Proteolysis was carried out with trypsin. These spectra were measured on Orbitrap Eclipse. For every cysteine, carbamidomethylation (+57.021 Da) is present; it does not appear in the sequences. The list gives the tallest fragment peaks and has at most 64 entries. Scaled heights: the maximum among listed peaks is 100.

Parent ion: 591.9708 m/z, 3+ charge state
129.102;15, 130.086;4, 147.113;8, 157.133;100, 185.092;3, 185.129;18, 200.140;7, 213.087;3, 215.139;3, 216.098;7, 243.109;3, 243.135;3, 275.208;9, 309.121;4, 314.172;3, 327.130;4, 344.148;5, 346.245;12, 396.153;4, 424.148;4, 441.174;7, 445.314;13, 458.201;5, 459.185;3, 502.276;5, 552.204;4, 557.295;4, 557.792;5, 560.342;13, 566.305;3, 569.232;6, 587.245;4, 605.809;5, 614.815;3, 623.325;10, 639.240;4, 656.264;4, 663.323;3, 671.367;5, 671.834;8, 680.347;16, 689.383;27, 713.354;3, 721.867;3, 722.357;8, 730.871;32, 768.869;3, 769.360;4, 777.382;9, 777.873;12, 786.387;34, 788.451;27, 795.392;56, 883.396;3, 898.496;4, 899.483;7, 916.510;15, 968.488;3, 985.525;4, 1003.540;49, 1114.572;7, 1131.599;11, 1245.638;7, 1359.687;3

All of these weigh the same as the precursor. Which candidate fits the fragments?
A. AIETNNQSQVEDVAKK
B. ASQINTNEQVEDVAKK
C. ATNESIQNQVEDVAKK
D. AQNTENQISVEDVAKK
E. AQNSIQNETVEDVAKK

Answer: A
Matched b and y ions stand at 20 for A, 8 for B, 8 for C, 10 for D and 8 for E.

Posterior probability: 0.99
Ion assignments: {"129.10": "y1-H2O", "130.09": "y1-NH3", "147.11": "y1", "157.13": "a2", "185.13": "b2", "200.14": "int AK", "215.14": "int IE-CO", "216.10": "int TN", "243.11": "int NQ", "243.14": "int IE", "275.21": "y2", "314.17": "b3", "344.15": "int VED", "346.25": "y3", "445.31": "y4", "458.20": "int TNNQ", "459.19": "int ETNN", "502.28": "y9^2", "557.30": "y10-H2O^2", "557.79": "y10-NH3^2", "560.34": "y5", "566.31": "y10^2", "614.82": "y11-NH3^2", "623.33": "y11^2", "671.37": "y6-H2O", "671.83": "y12-NH3^2", "680.35": "y12^2", "689.38": "y6", "721.87": "y13-H2O^2", "722.36": "y13-NH3^2", "730.87": "y13^2", "786.39": "y14-H2O^2", "788.45": "y7", "795.39": "y14^2", "898.50": "y8-H2O", "899.48": "y8-NH3", "916.51": "y8", "985.53": "y9-H2O", "1003.54": "y9", "1114.57": "y10-NH3", "1131.60": "y10", "1245.64": "y11", "1359.69": "y12"}